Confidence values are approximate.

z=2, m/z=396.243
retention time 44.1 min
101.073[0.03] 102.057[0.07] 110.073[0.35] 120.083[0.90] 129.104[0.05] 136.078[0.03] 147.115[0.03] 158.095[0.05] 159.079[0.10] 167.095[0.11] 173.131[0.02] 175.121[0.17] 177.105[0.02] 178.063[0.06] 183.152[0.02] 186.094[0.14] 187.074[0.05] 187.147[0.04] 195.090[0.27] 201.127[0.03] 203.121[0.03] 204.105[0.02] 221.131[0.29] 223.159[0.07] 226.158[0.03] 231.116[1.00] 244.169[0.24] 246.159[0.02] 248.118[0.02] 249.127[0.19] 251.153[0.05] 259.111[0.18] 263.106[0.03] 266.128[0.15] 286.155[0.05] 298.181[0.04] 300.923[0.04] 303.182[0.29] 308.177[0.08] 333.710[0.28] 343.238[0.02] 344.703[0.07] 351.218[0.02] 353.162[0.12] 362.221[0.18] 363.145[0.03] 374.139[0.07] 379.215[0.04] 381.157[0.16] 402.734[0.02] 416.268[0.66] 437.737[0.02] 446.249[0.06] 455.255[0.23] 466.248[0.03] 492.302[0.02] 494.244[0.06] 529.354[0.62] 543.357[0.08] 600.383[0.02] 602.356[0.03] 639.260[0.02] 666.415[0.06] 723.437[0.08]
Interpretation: TFSIVPK
Reliability: high
Formula: C38H62N8O10 | Theoretical neutral mass: 790.4589 Da | Matched intensity: 34% | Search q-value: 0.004
Ion assignments: y1 (147.115); y2 (244.169); y3 (343.238); y5 (543.357); b2 (249.127); y1-H2O (129.104); y2-H2O (226.158); b2-H2O (231.116); a2 (221.131); F immonium (120.083)

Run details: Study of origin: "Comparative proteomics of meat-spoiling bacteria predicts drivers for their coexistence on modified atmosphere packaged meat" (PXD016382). Recorded for this sample: material: bacterial cells; medium: meat simulation medium; time: exponential growth phase. The enzyme used for digestion was trypsin. Instrument: Q Exactive HF-X; fragmentation: HCD.